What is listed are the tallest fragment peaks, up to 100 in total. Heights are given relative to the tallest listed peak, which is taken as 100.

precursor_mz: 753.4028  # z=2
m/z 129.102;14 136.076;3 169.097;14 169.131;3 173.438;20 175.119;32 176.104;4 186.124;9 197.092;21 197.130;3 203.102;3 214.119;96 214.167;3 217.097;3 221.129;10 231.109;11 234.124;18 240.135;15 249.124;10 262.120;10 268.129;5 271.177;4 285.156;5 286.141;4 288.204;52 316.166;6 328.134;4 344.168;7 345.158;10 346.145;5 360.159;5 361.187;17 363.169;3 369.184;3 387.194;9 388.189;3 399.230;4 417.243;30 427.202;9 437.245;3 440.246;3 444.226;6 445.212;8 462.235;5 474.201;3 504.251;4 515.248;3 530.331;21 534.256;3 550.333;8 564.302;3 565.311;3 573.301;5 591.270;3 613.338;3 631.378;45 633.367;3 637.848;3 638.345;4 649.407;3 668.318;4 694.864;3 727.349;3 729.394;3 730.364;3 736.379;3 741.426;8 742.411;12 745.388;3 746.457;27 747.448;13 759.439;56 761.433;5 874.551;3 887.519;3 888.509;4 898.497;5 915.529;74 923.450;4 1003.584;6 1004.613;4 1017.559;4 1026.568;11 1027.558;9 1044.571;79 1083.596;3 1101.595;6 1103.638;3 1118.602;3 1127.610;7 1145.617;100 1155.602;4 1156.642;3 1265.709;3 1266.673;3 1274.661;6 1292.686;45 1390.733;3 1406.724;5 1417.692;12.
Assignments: y1 175.119 | a2 186.124 | b2-NH3 197.092 | b2 214.119 | internal FT-CO 221.129 | internal NF-CO 234.124 | internal FT 249.124 | internal NF 262.120 | internal EK(fo)-H2O 268.129 | y2-NH3 271.177 | internal K(fo)Q 285.156 | internal EK(fo) 286.141 | y2 288.204 | internal NFT-H2O 345.158 | b3 361.187 | internal NFT 363.169 | y3-H2O 399.230 | y3 417.243 | b4-H2O 444.226 | b4-NH3 445.212 | b4 462.235 | internal TEK(fo)Q 515.248 | y4 530.331 | internal FTEK(fo) 534.256 | y9-H2O^2 564.302 | b5 591.270 | y5 631.378 | y10-H2O^2 637.848 | y10-H2O^2 isotope 638.345 | y11-H2O^2 694.864 | y6-H2O 741.426 | y6-NH3 742.411 | y6 759.439 | y7-NH3 898.497 | y7 915.529 | y8-H2O 1026.568 | y8 1044.571 | y9-H2O 1127.610 | y9 1145.617 | y10-H2O 1274.661 | y10 1292.686 | y11 1406.724
Best hit: VNFTEK(fo)QTLEIR [0.90]
Matched intensity: 72%
Bond coverage: 11 of 11
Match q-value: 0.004
Source protein: Major outer membrane protein (HMPREF0397_1003, D5RCR8)
Residues: 100-111
Stretches of unproven order: none

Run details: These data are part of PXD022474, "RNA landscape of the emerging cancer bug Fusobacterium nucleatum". The biological material was derived from Fusobacterium nucleatum subsp. nucleatum ATCC 23726. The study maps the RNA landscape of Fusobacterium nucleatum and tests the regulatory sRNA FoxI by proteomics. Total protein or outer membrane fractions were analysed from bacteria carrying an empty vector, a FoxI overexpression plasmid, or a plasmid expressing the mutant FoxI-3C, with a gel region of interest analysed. Conditions of this sample: strain: ATCC 23726. Proteolysis was carried out with trypsin. The instrument in this experiment was Orbitrap Fusion; ions were fragmented by HCD.